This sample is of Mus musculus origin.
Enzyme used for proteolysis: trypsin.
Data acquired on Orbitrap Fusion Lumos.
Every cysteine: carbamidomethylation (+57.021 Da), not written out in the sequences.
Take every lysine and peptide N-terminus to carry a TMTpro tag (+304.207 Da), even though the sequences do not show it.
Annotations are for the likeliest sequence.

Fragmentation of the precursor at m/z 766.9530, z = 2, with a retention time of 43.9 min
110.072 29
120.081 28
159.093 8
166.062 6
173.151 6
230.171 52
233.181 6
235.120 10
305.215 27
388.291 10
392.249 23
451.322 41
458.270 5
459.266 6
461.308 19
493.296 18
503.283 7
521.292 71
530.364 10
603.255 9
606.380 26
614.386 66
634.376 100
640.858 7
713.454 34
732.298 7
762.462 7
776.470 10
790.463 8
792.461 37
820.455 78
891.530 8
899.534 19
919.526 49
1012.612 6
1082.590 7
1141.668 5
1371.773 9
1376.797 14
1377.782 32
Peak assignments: {"y1": 451.322, "y2": 614.386, "y3": 713.454, "y4": 899.534, "y5": 1012.612, "y6": 1141.668, "b1": 392.249, "b2": 521.292, "b3": 634.376, "b4": 820.455, "b5": 919.526, "b6": 1082.590, "b2-18": 503.283, "a2": 493.296, "a3": 606.380, "a4": 792.461, "a5": 891.530, "imm W": 159.093, "whole tag": 305.215}
ID: SELWVYK (confidence 99%)
Chemical formula: C61[13C]14H115N11[15N]4O18; Monoisotopic mass: 1531.8896 Da; Bond coverage: 6 of 6; Neutral mass: 1531.891 Da